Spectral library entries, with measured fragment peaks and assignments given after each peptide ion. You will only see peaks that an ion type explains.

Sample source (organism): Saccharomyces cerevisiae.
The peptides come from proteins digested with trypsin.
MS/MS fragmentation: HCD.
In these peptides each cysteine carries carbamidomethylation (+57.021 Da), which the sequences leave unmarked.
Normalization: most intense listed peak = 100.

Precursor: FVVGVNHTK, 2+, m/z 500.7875
84.081	8	imm. K-NH3
87.056	2	imm. N
110.072	9	imm. H
120.082	73	imm. F
129.103	17	y_1-H2O
130.087	3	y_1-NH3
147.114	8	y_1
157.099	2	internal VG
171.151	4	internal VV-CO
186.125	4	internal VN-CO
199.146	2	internal VV
214.121	2	internal VN
219.151	100	a_2
239.116	2	internal HT
247.146	41	b_2
248.163	3	y_2
328.183	2	y_6 2+
346.214	2	b_3
367.213	3	y_3-H2O
377.718	10	y_7 2+
385.223	8	y_3
408.203	4	internal GVNH
580.325	3	y_5-H2O
598.337	4	y_5
637.347	5	y_6-H2O
638.333	4	y_6-NH3
655.358	40	y_6
736.417	8	y_7-H2O
737.404	9	y_7-NH3
754.427	61	y_7
853.496	5	y_8
How sure: confident

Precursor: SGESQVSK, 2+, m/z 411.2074
72.081	53	imm. V
84.045	20	imm. E-H2O
84.081	76	imm. K-NH3
101.072	7	imm. Q
101.108	3	imm. K
102.056	14	imm. E
117.067	8	a_2
129.103	100	y_1-H2O
130.087	30	y_1-NH3
145.062	9	b_2
147.114	69	y_1
234.147	7	y_2
333.216	3	y_3
548.309	5	y_5
677.353	3	y_6
How sure: probable